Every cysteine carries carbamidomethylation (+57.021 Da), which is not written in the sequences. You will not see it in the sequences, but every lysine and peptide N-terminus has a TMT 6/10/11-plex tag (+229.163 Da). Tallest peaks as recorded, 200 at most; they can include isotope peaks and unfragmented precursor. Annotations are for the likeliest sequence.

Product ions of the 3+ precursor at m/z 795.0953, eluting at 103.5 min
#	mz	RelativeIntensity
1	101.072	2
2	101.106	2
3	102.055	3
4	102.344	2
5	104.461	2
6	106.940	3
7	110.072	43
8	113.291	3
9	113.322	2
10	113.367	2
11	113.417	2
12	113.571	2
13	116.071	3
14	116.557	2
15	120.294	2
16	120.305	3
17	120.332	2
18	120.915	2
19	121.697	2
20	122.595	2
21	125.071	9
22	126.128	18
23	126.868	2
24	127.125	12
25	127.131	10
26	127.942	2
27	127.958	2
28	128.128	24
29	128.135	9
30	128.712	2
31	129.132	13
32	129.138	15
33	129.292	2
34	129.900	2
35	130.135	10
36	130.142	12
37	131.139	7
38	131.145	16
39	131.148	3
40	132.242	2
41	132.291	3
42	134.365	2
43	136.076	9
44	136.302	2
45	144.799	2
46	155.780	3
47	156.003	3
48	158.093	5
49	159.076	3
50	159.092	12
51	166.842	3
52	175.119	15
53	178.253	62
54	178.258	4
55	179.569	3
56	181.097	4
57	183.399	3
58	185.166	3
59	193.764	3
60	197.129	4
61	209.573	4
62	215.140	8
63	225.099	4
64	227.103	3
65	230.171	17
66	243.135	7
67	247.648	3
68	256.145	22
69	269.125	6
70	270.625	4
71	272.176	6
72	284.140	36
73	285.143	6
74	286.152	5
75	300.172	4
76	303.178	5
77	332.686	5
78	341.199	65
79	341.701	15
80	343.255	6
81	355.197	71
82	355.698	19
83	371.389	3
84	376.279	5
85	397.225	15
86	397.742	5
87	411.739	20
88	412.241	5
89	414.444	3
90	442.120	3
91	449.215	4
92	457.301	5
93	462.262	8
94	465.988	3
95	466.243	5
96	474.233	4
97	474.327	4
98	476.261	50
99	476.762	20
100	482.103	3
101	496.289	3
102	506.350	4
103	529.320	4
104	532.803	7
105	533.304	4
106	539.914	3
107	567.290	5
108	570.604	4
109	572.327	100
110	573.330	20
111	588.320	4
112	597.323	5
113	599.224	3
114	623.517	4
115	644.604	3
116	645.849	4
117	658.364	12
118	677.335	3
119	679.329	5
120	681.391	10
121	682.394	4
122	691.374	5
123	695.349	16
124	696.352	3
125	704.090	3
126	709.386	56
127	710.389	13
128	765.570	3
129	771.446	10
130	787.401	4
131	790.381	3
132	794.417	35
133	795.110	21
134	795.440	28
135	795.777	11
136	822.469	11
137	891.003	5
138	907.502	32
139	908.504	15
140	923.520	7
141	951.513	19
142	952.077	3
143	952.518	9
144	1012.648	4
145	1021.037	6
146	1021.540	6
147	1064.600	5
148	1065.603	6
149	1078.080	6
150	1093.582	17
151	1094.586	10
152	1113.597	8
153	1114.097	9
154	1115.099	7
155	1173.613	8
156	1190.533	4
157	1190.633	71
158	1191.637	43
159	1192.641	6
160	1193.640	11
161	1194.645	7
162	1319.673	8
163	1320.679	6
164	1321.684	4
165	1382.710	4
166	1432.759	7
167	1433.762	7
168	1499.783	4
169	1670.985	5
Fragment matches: 175.119 [y(1) +R]; 303.178 [y(2) +Q]; 466.243 [y(3) +Y]; 567.290 [y(4) +T]; 695.349 [y(5) +Q]; 907.502 [y(7) +LV]; 1093.582 [y(8) +W]; 1190.633 [y(9) +P]; 1319.673 [y(10) +E]; 1432.759 [y(11) +L]; 343.255 [b(1) +I]; 457.301 [b(2) +N]; 572.327 [b(3) +D]; 709.386 [b(4) +H]; 355.197 [b(4)^2]; 822.469 [b(5) +L]; 411.739 [b(5)^2]; 951.513 [b(6) +E]; 476.261 [b(6)^2]; 1064.600 [b(7) +L]; 532.803 [b(7)^2]; 1193.640 [b(8) +E]; 597.323 [b(8)^2]; 645.849 [b(9)^2 +P]; 158.093 [y(1)-NH3]; 286.152 [y(2)-NH3]; 449.215 [y(3)-NH3]; 677.335 [y(5)-H2O]; 1173.613 [y(9)-NH3]; 691.374 [b(4)-H2O]; 588.320 [b(8)-H2O^2]; 681.391 [a(4)]; 923.520 [a(6)]; 215.140 [int(LE-CO)]; 227.103 [int(EP)]; 243.135 [int(LE)]; 256.145 [int(PW-CO)]; 272.176 [int(WL-CO)]; 284.140 [int(PW)]; 300.172 [int(WL)]; 397.225 [int(PWL)]; 101.072 [immonium Q]; 102.055 [immonium E]; 110.072 [immonium H]; 136.076 [immonium Y]; 159.092 [immonium W]; 230.171 [whole tag]; 126.128 [reporter ion]; 127.125 [reporter ion]; 127.131 [reporter ion]; 128.128 [reporter ion]; 128.135 [reporter ion]; 129.132 [reporter ion]; 129.138 [reporter ion]; 130.135 [reporter ion]; 130.142 [reporter ion]; 131.139 [reporter ion]; 131.145 [reporter ion]; 131.148 [reporter ion]; 285.143 [int(PW) M+1]; 355.698 [b(4)^2 M+1]; 412.241 [b(5)^2 M+1]; 476.762 [b(6)^2 M+1]; 533.304 [b(7)^2 M+1]; 573.330 [b(3) M+1]; 682.394 [a(4) M+1]; 696.352 [y(5) M+1]; 710.389 [b(4) M+1]; 908.504 [y(7) M+1]; 952.518 [b(6) M+1]; 1065.603 [b(7) M+1]; 1094.586 [y(8) M+1]; 1191.637 [y(9) M+1]; 1192.641 [y(9) M+2]; 1194.645 [b(8) M+1]; 1320.679 [y(10) M+1]; 1321.684 [y(10) M+2]; 1433.762 [y(11) M+1]
Peptide matches:
1. INDHLELEPWLVQTYQR (99%)
Formula: C106[13C]4H168N27[15N]O31 | Precursor mass error: +4.4 ppm | Matched intensity: 68% | Bond coverage: 15 of 16 | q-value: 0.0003 | Neutral mass: 2382.264 Da

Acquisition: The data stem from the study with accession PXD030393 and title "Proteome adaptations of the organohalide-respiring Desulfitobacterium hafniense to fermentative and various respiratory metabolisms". The origin of the sample is Desulfitobacterium hafniense DCB-2. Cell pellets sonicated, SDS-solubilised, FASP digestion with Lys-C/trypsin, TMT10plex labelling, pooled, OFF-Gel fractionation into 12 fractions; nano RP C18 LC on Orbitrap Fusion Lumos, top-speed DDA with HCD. Protease for the digest: trypsin. Spectra from Orbitrap Fusion Lumos, fragmentation method HCD.